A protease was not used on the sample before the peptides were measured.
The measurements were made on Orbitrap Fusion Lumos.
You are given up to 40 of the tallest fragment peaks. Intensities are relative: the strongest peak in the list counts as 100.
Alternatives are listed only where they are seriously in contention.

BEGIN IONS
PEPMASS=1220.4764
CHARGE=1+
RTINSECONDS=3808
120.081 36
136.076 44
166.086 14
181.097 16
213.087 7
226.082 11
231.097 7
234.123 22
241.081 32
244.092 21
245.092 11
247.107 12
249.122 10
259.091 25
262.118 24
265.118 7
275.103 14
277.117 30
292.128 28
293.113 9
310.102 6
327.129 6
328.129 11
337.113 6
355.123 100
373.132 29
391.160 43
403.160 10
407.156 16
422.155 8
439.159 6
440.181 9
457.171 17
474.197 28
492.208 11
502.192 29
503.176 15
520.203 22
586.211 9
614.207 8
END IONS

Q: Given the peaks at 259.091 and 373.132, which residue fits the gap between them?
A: Peak-to-peak difference 114.041; matches asparagine (N), residue mass 114.043.

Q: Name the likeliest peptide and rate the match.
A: EENFEYQDF, probability 0.98

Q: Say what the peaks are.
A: F immonium 120.081; Y immonium 136.076; y1+ 166.086; a2+ 231.097; b2+ 259.091; b3+ 373.132; y3-H2O+ 391.160; int(YQD) 407.156; int(FEY) 440.181; a4+ 492.208; b4-H2O+ 502.192; b4-NH3+ 503.176; b4+ 520.203

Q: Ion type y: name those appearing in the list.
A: y1.